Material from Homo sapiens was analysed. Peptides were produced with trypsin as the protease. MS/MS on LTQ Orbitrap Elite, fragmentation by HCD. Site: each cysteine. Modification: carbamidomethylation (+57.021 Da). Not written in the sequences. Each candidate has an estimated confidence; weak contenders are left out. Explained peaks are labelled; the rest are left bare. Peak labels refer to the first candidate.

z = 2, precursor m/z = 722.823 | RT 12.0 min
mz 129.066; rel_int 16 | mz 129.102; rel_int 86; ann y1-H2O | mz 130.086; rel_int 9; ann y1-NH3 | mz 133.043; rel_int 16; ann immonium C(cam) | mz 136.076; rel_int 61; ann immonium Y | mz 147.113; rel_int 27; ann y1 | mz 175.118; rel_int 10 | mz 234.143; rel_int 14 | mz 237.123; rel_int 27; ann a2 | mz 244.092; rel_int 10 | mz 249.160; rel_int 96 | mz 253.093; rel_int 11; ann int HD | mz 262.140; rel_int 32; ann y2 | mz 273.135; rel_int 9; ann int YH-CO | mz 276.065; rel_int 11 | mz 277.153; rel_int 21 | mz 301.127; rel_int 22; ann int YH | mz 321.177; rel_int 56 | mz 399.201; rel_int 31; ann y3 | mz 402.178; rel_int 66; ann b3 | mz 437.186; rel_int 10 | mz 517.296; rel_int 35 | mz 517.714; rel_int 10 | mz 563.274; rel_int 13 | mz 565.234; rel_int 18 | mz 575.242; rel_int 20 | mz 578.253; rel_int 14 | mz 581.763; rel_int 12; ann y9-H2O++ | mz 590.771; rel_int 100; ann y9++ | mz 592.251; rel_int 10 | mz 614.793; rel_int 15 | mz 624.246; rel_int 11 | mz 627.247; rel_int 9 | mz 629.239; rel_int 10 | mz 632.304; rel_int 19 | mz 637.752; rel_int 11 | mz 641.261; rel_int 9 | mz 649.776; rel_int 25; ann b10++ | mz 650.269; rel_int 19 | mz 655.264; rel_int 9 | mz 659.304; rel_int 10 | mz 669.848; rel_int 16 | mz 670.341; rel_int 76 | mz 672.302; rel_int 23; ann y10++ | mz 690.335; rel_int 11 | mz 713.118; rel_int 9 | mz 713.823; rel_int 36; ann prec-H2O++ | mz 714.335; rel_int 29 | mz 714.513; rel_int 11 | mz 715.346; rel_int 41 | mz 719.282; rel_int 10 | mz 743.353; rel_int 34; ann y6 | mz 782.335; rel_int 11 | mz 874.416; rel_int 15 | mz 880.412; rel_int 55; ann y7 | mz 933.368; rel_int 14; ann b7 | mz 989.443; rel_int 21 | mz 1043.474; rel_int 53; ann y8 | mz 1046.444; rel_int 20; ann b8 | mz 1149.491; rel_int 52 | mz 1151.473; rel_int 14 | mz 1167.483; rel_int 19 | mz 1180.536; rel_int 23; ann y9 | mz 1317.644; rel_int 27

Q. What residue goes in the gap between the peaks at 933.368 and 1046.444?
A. Peak-to-peak difference 113.076; matches leucine or isoleucine (L/I), residue mass 113.084.

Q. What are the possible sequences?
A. TYHYHCALHDK
Confidence in the match: confident, 99%
Could also be: n/a